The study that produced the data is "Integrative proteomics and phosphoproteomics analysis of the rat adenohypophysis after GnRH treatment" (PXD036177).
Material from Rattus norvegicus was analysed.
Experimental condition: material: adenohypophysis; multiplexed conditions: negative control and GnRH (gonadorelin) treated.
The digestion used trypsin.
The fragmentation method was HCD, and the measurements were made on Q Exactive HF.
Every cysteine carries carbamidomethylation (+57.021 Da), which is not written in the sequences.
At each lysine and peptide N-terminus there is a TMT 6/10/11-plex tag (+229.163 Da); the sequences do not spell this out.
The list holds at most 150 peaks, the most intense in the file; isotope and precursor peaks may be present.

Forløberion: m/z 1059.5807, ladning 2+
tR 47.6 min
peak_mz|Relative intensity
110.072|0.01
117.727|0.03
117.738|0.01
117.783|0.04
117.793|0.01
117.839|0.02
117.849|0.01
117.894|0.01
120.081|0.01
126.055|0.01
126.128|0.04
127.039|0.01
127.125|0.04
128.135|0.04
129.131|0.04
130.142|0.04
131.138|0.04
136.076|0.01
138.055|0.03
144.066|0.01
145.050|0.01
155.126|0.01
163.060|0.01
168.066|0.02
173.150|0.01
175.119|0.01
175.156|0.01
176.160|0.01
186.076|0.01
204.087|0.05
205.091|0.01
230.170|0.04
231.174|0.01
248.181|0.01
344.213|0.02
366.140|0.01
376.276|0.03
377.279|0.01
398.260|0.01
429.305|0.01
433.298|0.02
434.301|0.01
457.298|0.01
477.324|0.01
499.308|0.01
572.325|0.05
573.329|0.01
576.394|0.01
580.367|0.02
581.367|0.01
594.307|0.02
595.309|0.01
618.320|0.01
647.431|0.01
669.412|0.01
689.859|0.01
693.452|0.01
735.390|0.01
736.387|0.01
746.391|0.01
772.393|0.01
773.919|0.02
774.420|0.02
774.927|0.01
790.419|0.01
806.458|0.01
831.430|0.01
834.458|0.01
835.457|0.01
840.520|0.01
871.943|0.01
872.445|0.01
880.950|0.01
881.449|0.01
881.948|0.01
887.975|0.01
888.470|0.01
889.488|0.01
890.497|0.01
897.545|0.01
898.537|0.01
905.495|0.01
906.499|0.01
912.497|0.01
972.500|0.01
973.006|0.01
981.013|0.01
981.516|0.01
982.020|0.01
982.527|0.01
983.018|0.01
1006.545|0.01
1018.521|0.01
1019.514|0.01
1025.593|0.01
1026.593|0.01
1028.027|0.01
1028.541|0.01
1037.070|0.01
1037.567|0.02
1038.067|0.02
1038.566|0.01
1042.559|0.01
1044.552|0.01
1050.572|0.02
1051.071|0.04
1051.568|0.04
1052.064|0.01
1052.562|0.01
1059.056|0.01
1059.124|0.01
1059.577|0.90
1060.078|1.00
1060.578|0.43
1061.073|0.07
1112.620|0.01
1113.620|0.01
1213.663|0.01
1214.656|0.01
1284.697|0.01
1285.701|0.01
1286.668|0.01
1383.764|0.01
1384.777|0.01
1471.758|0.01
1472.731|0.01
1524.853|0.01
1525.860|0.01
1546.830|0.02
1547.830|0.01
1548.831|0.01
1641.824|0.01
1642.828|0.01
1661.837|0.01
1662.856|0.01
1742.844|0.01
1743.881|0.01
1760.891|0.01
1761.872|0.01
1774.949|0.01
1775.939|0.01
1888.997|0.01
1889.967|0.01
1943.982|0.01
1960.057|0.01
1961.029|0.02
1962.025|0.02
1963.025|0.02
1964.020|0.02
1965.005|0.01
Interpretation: NLDYVATSINEAVTK with a sodium ion in place of a proton (+21.982 Da); the site is not settled
Assignment confidence: 90%
Protein's organism: Rattus norvegicus
Labelled peaks:
126.128 → reporter
127.125 → reporter
128.135 → reporter
129.131 → reporter
130.142 → reporter
131.138 → reporter
136.076 → imm Y
230.170 → cleaved tag
231.174 → cleaved tag+i
344.213 → b1
376.276 → y1
377.279 → y1+i
429.305 → a2
457.298 → b2
477.324 → y2
572.325 → b3
573.329 → b3+i
576.394 → y3
647.431 → y4
735.390 → b4
736.387 → b4+i
773.919 → y12^2
774.420 → y12^2+i
774.927 → y12^2+2i
806.458 → a5
831.430 → y13^2
834.458 → b5
835.457 → b5+i
887.975 → y14^2
888.470 → y14^2+i
905.495 → b6
906.499 → b6+i
912.497 → y6
1006.545 → b7
1025.593 → y7
1026.593 → y7+i
1050.572 → precursor-18^2
1051.071 → precursor-17^2
1051.568 → precursor-17^2+i
1052.064 → precursor-17^2+2i
1052.562 → precursor-17^2+3i
1059.577 → precursor^2
1060.078 → precursor^2+i
1060.578 → precursor^2+2i
1061.073 → precursor^2+3i
1112.620 → y8
1113.620 → y8+i
1213.663 → y9
1214.656 → y9+i
1284.697 → y10
1285.701 → y10+i
1383.764 → y11
1384.777 → y11+i
1546.830 → y12
1547.830 → y12+i
1548.831 → y12+2i
1641.824 → b13
1642.828 → b13+i
1774.949 → y14
1775.939 → y14+i